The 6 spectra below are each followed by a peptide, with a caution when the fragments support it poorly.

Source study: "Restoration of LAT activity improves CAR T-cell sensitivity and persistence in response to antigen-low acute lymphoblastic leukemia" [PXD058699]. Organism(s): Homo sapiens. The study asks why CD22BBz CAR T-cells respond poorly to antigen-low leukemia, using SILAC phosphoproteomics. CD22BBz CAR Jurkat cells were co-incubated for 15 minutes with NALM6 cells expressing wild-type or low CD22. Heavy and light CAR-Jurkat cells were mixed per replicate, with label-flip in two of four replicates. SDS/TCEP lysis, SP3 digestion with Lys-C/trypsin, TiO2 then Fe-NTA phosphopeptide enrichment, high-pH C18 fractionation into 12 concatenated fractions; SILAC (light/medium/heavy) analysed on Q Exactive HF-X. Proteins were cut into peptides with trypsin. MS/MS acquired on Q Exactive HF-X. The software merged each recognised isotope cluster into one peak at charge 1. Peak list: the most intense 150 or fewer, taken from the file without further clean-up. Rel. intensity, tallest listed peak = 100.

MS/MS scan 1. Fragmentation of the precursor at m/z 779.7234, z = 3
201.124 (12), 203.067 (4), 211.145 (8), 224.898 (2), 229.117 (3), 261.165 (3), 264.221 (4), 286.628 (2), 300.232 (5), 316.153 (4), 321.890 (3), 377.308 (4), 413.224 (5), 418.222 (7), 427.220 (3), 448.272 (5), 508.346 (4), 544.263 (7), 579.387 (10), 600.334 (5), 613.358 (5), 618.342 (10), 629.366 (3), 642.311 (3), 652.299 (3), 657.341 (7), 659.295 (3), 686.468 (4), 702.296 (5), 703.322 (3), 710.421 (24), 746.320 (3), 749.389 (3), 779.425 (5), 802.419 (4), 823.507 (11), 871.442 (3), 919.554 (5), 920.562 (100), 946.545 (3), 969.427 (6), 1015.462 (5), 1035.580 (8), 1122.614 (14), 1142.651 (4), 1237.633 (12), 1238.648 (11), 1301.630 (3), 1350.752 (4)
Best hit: TVK[Label:2H(4)]DST[Phospho]PSSLDSDPLMAMLLK[Label:2H(4)], 55% / TVK[Label:2H(4)]DS[Phospho]TPSSLDSDPLMAMLLK[Label:2H(4)], 35% / TVK[Label:2H(4)]DSTPS[Phospho]SLDSDPLMAMLLK[Label:2H(4)], 5%
The doubt is over which residue is modified.
Peak annotations for the leading candidate: 920.562 -> y(8), 710.421 -> y(6), 1122.614 -> y(10), 1237.633 -> y(11), 201.124 -> b(2), 823.507 -> y(7), 579.387 -> y(5), 618.342 -> b(6)-H3PO4, 1035.580 -> y(9), 211.145 -> internal PL, 544.263 -> internal PLMAM, 657.341 -> internal PLMAML, 969.427 -> b(9)-H2O, 413.224 -> internal PLMA, 448.272 -> b(4), 264.221 -> y(2), 508.346 -> y(4), 377.308 -> y(3), 1350.752 -> y(12), 802.419 -> b(8)-H3PO4, 203.067 -> internal DS, 229.117 -> internal LD

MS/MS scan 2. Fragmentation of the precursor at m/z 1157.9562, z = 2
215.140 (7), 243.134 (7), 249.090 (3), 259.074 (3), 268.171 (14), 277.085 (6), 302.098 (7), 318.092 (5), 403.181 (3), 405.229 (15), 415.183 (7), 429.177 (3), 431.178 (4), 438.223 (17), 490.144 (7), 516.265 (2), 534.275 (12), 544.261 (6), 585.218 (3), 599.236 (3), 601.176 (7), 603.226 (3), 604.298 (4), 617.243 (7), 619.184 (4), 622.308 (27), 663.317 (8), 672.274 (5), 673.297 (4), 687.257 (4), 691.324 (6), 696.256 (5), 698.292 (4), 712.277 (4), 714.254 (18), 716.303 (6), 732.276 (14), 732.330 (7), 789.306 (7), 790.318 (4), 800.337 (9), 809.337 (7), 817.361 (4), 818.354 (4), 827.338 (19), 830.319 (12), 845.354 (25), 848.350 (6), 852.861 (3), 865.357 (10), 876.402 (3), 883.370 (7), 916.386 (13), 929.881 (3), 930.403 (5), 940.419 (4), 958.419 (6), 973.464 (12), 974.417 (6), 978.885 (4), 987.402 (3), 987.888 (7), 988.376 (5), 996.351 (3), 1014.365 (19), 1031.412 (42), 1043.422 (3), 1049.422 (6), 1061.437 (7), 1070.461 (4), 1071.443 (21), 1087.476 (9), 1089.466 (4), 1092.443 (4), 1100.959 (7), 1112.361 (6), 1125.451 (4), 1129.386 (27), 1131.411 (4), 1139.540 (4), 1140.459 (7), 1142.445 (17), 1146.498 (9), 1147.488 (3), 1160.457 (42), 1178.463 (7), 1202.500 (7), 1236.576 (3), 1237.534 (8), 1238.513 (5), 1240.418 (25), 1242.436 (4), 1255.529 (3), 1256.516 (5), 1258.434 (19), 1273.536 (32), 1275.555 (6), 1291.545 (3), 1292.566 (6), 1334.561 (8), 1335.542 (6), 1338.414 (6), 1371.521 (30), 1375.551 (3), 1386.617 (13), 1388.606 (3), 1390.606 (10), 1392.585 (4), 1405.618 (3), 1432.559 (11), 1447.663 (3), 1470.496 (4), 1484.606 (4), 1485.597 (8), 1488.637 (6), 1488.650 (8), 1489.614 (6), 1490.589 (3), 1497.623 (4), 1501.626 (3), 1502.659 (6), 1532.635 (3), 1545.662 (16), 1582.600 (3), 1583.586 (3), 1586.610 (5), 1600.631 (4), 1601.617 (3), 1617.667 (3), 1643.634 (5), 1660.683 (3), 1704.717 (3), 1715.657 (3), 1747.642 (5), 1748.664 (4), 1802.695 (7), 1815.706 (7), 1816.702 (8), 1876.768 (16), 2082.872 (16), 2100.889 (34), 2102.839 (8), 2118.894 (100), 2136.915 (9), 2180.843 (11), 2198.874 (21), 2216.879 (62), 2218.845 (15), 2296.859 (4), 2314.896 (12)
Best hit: GWGQQDGPGPPS[Phospho]PGQS[Phospho]PSPC[Carbamidomethyl]R[Label:13C(6)], 95% / GWGQQDGPGPPS[Phospho]PGQSPS[Phospho]PC[Carbamidomethyl]R[Label:13C(6)], 5%
The doubt is over which residue is modified.
Explained intensity: 15%; Stretches of unproven order: G1-D6, P8-G9, P10-S12, P13-Q15, P17-S18, P19-R21
Peak annotations for the leading candidate: 622.308 -> y(5), 1071.443 -> y(9), 438.223 -> y(3), 1876.768 -> b(19)-H3PO4, 1545.662 -> y(15)-H3PO4, 973.464 -> y(9)-H3PO4, 2314.896 -> p, 865.357 -> b(9)-H2O, 1146.498 -> b(12)-H3PO4, 1334.561 -> y(12)-H3PO4, 1140.459 -> y(10)-H3PO4, 883.370 -> b(9), 789.306 -> y(6), 1488.637 -> y(14)-H3PO4, 691.324 -> y(6)-H3PO4, 1643.634 -> y(15), 672.274 -> b(6), 1586.610 -> y(14), 604.298 -> y(5)-H2O, 876.402 -> y(8)-H3PO4, 1660.683 -> y(16)-H3PO4

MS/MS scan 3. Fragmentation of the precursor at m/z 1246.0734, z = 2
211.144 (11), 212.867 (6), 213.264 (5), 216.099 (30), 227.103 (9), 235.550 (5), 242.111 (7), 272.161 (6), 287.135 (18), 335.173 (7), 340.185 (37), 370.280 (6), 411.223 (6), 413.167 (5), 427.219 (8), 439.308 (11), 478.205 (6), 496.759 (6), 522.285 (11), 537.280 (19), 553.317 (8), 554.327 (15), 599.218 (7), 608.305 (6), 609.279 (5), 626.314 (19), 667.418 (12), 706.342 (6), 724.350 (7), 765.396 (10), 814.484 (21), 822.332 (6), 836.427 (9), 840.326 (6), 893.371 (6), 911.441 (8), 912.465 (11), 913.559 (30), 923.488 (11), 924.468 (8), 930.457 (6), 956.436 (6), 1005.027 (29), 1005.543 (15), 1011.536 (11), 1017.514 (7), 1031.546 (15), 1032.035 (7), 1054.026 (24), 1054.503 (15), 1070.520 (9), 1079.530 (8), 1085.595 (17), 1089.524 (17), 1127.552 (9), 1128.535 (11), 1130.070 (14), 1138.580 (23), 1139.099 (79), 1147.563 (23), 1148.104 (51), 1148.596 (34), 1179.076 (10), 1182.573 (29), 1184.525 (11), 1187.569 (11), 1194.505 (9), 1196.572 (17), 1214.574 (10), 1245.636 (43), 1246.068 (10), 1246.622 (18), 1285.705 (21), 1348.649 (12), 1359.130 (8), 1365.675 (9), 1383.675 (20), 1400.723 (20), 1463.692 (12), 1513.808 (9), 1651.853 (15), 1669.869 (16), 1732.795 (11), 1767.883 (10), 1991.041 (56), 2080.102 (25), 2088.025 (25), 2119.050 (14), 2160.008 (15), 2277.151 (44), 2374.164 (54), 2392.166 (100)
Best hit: SQAPLESS[Phospho]LDSLGDVFLDS[Phospho]GR[Label:13C(6)]K[Label:2H(4)], 55% / SQAPLES[Phospho]SLDSLGDVFLDS[Phospho]GR[Label:13C(6)]K[Label:2H(4)], 45%
The doubt is over which residue is modified.
Peak annotations for the leading candidate: 340.185 -> internal PLE, 913.559 -> y(8)-H3PO4, 216.099 -> b(2), 1054.026 -> y(19)-H3PO4 2+, 1285.705 -> y(12)-H3PO4, 814.484 -> y(7)-H3PO4, 1400.723 -> y(13)-H3PO4, 1383.675 -> y(12), 537.280 -> y(4), 626.314 -> b(6), 287.135 -> b(3), 1089.524 -> y(20)-H3PO4 2+, 1085.595 -> y(10)-H3PO4, 554.327 -> y(5)-H3PO4, 1054.503 -> y(18) 2+, 667.418 -> y(6)-H3PO4, 1011.536 -> y(8), 912.465 -> y(7), 439.308 -> y(4)-H3PO4, 1767.883 -> y(16)-H3PO4, 765.396 -> y(6), 1365.675 -> y(12)-H2O, 1513.808 -> y(14)-H3PO4, 427.219 -> internal PLES, 370.280 -> y(3), 411.223 -> internal APLE, 608.305 -> b(6)-H2O, 609.279 -> b(6)-NH3

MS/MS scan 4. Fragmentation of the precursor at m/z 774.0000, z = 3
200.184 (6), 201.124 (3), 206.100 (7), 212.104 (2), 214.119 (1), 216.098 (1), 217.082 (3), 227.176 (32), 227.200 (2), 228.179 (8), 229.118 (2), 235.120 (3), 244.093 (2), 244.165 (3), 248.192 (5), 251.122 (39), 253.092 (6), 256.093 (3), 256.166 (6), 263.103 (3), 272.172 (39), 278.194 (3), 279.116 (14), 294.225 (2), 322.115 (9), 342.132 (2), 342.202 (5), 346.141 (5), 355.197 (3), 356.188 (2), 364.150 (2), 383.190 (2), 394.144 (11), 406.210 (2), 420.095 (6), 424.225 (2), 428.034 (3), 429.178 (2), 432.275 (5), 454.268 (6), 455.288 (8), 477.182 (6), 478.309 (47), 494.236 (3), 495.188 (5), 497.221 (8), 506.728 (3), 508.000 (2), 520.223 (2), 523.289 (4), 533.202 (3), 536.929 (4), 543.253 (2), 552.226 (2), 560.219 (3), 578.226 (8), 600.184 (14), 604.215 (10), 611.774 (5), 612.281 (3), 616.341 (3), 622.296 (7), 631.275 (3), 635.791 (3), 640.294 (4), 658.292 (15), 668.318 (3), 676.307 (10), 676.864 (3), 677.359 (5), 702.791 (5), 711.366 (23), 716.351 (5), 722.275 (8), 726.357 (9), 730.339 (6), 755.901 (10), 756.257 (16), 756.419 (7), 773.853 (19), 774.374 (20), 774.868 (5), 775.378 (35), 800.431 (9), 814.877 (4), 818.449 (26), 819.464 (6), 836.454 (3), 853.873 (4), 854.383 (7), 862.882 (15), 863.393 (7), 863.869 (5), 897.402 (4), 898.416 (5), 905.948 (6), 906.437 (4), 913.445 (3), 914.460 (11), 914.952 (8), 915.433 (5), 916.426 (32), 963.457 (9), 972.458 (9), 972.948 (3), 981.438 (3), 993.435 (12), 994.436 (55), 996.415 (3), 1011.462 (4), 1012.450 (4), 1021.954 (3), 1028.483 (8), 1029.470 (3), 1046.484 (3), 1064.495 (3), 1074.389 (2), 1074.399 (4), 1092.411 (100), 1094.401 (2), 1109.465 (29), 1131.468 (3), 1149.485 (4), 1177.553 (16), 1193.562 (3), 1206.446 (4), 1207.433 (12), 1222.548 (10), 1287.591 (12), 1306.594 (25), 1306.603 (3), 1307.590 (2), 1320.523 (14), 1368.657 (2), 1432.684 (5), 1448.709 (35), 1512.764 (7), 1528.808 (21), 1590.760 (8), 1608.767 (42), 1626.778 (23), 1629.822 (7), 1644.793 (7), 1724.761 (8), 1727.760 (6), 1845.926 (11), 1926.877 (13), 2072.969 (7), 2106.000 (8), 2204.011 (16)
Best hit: MFDTTPHSGR[Label:13C(6)]ST[Phospho]PSSS[Phospho]PSLR[Label:13C(6)], 35% / MFDTTPHSGR[Label:13C(6)]S[Phospho]TPSSS[Phospho]PSLR[Label:13C(6)], 15% / MFDTTPHS[Phospho]GR[Label:13C(6)]STPSSS[Phospho]PSLR[Label:13C(6)], 10% / MFDTTPHSGR[Label:13C(6)]ST[Phospho]PSS[Phospho]SPSLR[Label:13C(6)], 10%
The doubt is over which residue is modified.
Peak annotations for the leading candidate: 478.309 -> y(4), 251.122 -> a(2), 916.426 -> y(8), 818.449 -> y(8)-H3PO4, 1306.594 -> b(12)-H3PO4, 1626.778 -> y(15)-H3PO4, 862.882 -> y(15) 2+, 279.116 -> b(2), 394.144 -> b(3), 972.458 -> y(18)-H3PO4 2+, 1724.761 -> y(15), 578.226 -> b(5)-H2O, 477.182 -> b(4)-H2O, 495.188 -> b(4), 346.141 -> internal FDT-H2O, 702.791 -> b(12) 2+, 898.416 -> y(8)-H2O, 853.873 -> y(15)-H2O 2+, 294.225 -> y(2), 364.150 -> internal FDT, 1307.590 -> b(12)-H3PO4 isotope

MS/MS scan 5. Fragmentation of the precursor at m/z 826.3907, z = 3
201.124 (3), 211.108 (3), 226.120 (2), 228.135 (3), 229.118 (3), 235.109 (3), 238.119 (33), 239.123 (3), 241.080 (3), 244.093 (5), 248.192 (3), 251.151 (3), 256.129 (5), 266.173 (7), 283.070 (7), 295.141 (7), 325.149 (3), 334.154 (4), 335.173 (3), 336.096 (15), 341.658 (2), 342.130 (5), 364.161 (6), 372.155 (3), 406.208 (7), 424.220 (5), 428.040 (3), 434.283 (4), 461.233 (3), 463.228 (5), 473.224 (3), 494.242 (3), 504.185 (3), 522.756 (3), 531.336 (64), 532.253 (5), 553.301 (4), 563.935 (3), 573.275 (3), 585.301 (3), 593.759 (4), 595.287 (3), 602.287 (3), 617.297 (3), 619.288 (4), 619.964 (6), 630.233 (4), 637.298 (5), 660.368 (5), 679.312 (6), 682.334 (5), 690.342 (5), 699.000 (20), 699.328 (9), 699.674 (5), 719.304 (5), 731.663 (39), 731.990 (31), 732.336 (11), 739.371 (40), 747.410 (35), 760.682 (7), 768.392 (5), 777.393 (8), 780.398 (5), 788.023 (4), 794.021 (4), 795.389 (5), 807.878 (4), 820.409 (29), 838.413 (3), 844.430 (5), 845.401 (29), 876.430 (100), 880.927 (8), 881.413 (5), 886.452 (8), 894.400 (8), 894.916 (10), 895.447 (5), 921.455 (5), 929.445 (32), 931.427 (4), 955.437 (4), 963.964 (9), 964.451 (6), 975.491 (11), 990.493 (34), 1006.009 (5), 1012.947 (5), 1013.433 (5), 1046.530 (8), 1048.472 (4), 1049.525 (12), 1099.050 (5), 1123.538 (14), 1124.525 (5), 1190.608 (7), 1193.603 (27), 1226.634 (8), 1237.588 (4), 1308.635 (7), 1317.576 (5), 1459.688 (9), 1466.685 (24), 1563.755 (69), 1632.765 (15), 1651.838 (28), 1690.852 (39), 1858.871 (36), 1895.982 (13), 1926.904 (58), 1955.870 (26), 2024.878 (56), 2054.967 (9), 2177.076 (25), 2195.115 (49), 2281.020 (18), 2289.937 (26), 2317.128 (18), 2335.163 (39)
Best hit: TT[Phospho]PSDVER[Label:13C(6)]DVTSLNESEPPGVR[Label:13C(6)], 55% / T[Phospho]TPSDVER[Label:13C(6)]DVTSLNESEPPGVR[Label:13C(6)], 45%
The doubt is over which residue is modified.
Peak annotations for the leading candidate: 531.336 -> y(5), 2195.115 -> y(20), 747.410 -> y(7), 990.493 -> y(9), 2177.076 -> y(20)-H2O, 1632.765 -> b(15)-H3PO4, 1895.982 -> y(17), 1049.525 -> y(19) 2+, 266.173 -> y(5) 2+, 283.070 -> b(2), 1190.608 -> y(11), 1013.433 -> b(18)-H2O 2+, 1006.009 -> y(18) 2+, 660.368 -> y(6), 593.759 -> b(10) 2+, 434.283 -> y(4), 595.287 -> b(11)-H3PO4 2+

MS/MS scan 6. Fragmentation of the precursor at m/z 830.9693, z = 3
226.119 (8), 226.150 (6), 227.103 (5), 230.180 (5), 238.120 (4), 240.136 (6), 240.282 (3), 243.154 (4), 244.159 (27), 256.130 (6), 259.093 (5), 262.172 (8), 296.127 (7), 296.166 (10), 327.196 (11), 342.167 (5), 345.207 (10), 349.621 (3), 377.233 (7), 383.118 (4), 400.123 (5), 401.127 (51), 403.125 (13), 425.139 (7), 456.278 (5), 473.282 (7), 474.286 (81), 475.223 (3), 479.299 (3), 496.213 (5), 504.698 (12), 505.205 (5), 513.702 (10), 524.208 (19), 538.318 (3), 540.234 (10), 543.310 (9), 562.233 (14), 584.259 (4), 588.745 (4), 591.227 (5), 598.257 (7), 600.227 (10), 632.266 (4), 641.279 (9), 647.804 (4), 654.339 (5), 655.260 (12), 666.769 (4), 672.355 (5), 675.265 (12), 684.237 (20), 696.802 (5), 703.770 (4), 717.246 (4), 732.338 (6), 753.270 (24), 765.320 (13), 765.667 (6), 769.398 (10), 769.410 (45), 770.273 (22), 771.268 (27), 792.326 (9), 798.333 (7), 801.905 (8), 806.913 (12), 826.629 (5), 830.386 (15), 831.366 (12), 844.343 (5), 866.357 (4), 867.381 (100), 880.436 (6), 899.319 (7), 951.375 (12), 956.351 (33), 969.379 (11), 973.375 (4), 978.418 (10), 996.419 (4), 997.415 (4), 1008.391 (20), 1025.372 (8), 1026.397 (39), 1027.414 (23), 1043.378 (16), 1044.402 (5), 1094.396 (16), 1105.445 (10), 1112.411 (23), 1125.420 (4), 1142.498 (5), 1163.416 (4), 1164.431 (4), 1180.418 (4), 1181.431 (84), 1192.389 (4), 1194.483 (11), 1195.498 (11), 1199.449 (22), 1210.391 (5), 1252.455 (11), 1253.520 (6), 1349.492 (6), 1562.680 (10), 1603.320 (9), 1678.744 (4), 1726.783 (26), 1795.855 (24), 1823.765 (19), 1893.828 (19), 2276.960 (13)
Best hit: DGDHVC[Carbamidomethyl]SPTGPASS[Phospho]SGEDDDEDR[Label:13C(6)], 90% / DGDHVC[Carbamidomethyl]SPTGPASSS[Phospho]GEDDDEDR[Label:13C(6)], 5%
The doubt is over which residue is modified.
Explained intensity: 32%; Stretches of unproven order: D1-H4, P8-T9, D20-E21, D22-R23
Peak annotations for the leading candidate: 1026.397 -> b(10), 956.351 -> y(8), 771.268 -> b(7), 753.270 -> b(7)-H2O, 1112.411 -> y(10)-H3PO4, 770.273 -> y(6), 1199.449 -> y(11)-H3PO4, 684.237 -> b(6), 1008.391 -> b(10)-H2O, 524.208 -> b(5), 1043.378 -> y(9), 562.233 -> b(11) 2+, 655.260 -> y(5), 951.375 -> b(9)-H2O, 504.698 -> b(10)-H2O 2+, 969.379 -> b(9), 1194.483 -> b(12), 1105.445 -> b(11)-H2O, 513.702 -> b(10) 2+, 540.234 -> y(4), 296.166 -> y(2), 600.227 -> y(11)-H3PO4 2+, 226.119 -> internal GPA, 1025.372 -> y(9)-H2O, 899.319 -> y(7), 425.139 -> b(4), 256.130 -> internal PTG, 1210.391 -> y(10), 496.213 -> a(5), 1192.389 -> y(10)-H2O, 238.120 -> internal PTG-H2O, 632.266 -> b(13)-H2O 2+, 588.745 -> b(12)-H2O 2+